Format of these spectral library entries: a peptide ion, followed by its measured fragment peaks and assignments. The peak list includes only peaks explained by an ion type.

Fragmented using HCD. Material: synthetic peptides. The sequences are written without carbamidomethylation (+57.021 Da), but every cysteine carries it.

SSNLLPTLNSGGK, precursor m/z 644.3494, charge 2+
886.500 : 15 = y9 | 773.415 : 100 = y8 | 756.394 : 9 = y8-NH3 | 755.405 : 9 = y8-H2O |
676.363 : 10 = y7 | 658.352 : 3 = y7-H2O | 575.315 : 17 = y6 | 558.288 : 2 = y6-NH3 |
515.283 : 4 = b5 | 513.268 : 6 = int(PTLNS) | 498.257 : 3 = b5-NH3 | 487.288 : 4 = a5 |
462.231 : 28 = y5 | 445.204 : 8 = y5-NH3 | 444.218 : 2 = y5-H2O | 426.236 : 9 = int(PTLN) |
402.198 : 31 = b4 | 387.212 : 3 = y8(2+) | 385.171 : 4 = b4-NH3 | 384.187 : 7 = b4-H2O |
374.203 : 24 = a4 | 348.188 : 24 = y4 | 341.218 : 5 = int(NLL) | 330.177 : 2 = y4-H2O |
315.167 : 7 = int(SNL) | 312.193 : 5 = int(LPT) | 297.156 : 2 = int(SNL-H2O) | 294.181 : 7 = int(LPT-H2O) |
289.114 : 58 = b3 | 271.104 : 11 = b3-H2O | 261.156 : 8 = y3 | 261.119 : 9 = a3 |
228.134 : 11 = int(NL) | 215.139 : 4 = int(TL) | 204.135 : 4 = y2 | 202.082 : 9 = int(SN) |
200.139 : 15 = int(NL-CO) | 199.108 : 7 = int(PT) | 181.097 : 6 = int(PT-H2O) | 175.071 : 6 = b2 |
171.113 : 3 = int(PT-CO) | 157.061 : 3 = b2-H2O | 147.077 : 3 = a2 | 129.102 : 6 = y1-H2O
Certainty: 99%

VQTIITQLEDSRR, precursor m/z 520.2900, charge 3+
1100.576 : 1 = y9-NH3 | 987.489 : 2 = y8-NH3 | 886.435 : 1 = y7-NH3 | 758.381 : 2 = y6-NH3 |
730.398 : 13 = y12(2+) | 721.887 : 20 = y12-NH3(2+) | 721.394 : 6 = y12-H2O(2+) | 666.368 : 100 = y11(2+) |
657.364 : 4 = y11-H2O(2+) | 645.299 : 1 = y5-NH3 | 615.845 : 19 = y10(2+) | 559.302 : 26 = y9(2+) |
550.792 : 1 = y9-NH3(2+) | 533.280 : 2 = y4 | 516.255 : 1 = y4-NH3 | 502.760 : 16 = y8(2+) |
452.237 : 2 = y7(2+) | 418.253 : 6 = y3 | 388.207 : 1 = y6(2+) | 343.198 : 1 = int(QTI) |
329.183 : 3 = b3 | 328.224 : 1 = int(TII) | 325.187 : 1 = int(QTI-H2O) | 311.172 : 2 = b3-H2O |
230.114 : 2 = int(QT) | 228.135 : 16 = b2 | 215.139 : 6 = int(TI) | 211.108 : 10 = b2-NH3 |
209.630 : 2 = y3(2+) | 200.140 : 2 = a2 | 187.144 : 6 = int(TI-CO) | 175.119 : 4 = y1
Certainty: 99%

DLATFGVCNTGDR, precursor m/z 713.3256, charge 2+
1197.532 : 13 = y11 | 1179.523 : 3 = y11-H2O | 1126.495 : 30 = y10 | 1025.448 : 51 = y9 |
1008.420 : 2 = y9-NH3 | 878.379 : 100 = y8 | 861.356 : 4 = y8-NH3 | 821.358 : 18 = y7 |
722.289 : 54 = y6 | 705.263 : 5 = y6-NH3 | 605.292 : 2 = b6 | 590.265 : 6 = y11-H2O(2+) |
587.284 : 3 = b6-H2O | 562.258 : 13 = y5 | 545.232 : 3 = y5-NH3 | 530.261 : 4 = b5-H2O |
513.227 : 9 = y9(2+) | 448.212 : 7 = y4 | 411.180 : 2 = y7(2+) | 401.203 : 13 = b4 |
383.193 : 26 = b4-H2O | 361.648 : 2 = y6(2+) | 347.168 : 7 = y3 | 306.145 : 6 = int(TFG) |
304.166 : 2 = int(FGV) | 300.155 : 31 = b3 | 290.146 : 2 = y2 | 249.124 : 5 = int(TF) |
231.113 : 2 = int(TF-H2O) | 229.118 : 82 = b2 | 221.129 : 15 = int(TF-CO) | 205.097 : 2 = int(FG) |
201.123 : 75 = a2 | 175.119 : 20 = y1 | 173.092 : 9 = int(AT) | 155.082 : 2 = int(AT-H2O) |
145.097 : 3 = int(AT-CO) | 120.081 : 9 = imm(F)
Certainty: 99%